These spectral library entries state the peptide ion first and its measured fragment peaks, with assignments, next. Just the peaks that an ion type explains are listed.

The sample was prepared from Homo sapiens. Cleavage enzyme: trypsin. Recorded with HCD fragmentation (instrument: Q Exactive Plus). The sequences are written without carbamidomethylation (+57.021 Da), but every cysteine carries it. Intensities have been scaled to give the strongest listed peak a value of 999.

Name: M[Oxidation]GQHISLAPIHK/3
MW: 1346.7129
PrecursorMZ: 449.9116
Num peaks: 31
101.071 42 immonium Q
110.072 999 immonium H
129.102 395 y1-H2O
130.086 241 y1-NH3
147.113 301 y1
247.658 109 y4++
266.161 287 y2-H2O
269.125 70 b3-CH4SO
283.176 38 y5++
284.172 416 y2
292.139 81 b5++
323.145 52 int(GQH)
326.649 40 b6-H2O++
333.126 57 b3
335.652 49 b6++
348.203 135 int(PIH)
397.256 51 y3
406.183 292 b4-CH4SO
442.186 51 a4
470.181 130 b4
476.301 76 y4-H2O
494.309 542 y4
565.346 181 y5
652.283 72 b6-H2O
653.274 45 b6-NH3
670.293 73 b6
678.431 82 y6
765.469 191 y7
783.377 43 b7
790.419 55 b8-CH4SO
854.421 38 b8
How sure: 99%

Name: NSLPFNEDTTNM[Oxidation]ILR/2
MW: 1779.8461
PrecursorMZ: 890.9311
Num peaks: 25
120.081 490 immonium F
174.088 232 a2
175.119 626 y1
184.072 233 b2-H2O
202.082 719 b2
288.204 113 y2
297.155 485 b3-H2O
298.141 198 b3-NH3
315.166 739 b3
359.169 240 int(PFN)
701.852 219 y12-CH4SO++
733.849 416 y12++
800.466 189 y7-CH4SO
864.462 254 y7
915.496 255 y8-CH4SO
979.494 298 y8
1044.531 216 y9-CH4SO
1090.518 170 y9-H2O
1108.529 262 y9
1158.579 305 y10-CH4SO
1222.578 417 y10
1305.636 156 y11-CH4SO
1369.641 171 y11
1402.701 999 y12-CH4SO
1466.688 656 y12
How sure: 99%

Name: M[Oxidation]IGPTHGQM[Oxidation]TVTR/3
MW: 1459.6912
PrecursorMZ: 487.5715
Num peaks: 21
101.071 196 immonium Q
110.071 987 immonium H
158.092 100 y1-NH3
175.119 423 y1
233.132 999 a2
261.128 182 b2
276.166 114 y2
375.234 171 y3
393.185 234 int(GPTH)
441.233 345 y8-CH4SO++
473.229 238 y8++
476.282 264 y4
516.258 139 b5
559.322 190 y5-CH4SO
568.797 561 y11-CH4SO++
592.291 178 y11-NH3++
600.796 373 y11++
623.321 212 y5
744.400 552 y7-CH4SO
808.398 490 y7
945.447 119 y8
How sure: 99%

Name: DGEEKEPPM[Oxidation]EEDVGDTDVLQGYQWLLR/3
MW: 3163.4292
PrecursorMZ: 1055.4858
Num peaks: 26
102.056 81 immonium E
136.076 140 immonium Y
173.055 137 b2
175.119 316 y1
217.082 82 int(DT)
242.151 102 int(LQ)
288.202 263 y2
292.129 102 int(YQ)
302.097 153 b3
389.129 79 int(GDTD)
401.285 206 y3
431.142 174 b4
559.237 148 b5
587.364 221 y4
618.205 106 int(PM[Oxidation]EED)
670.263 228 b6-H2O
688.277 664 b6
715.254 253 int(PPM[Oxidation]EED)
715.424 251 y5
785.322 142 b7
878.477 201 y6
935.509 999 y7
1063.567 746 y8
1176.656 610 y9
1663.819 107 y14
1664.824 195 y14 13C
How sure: 99%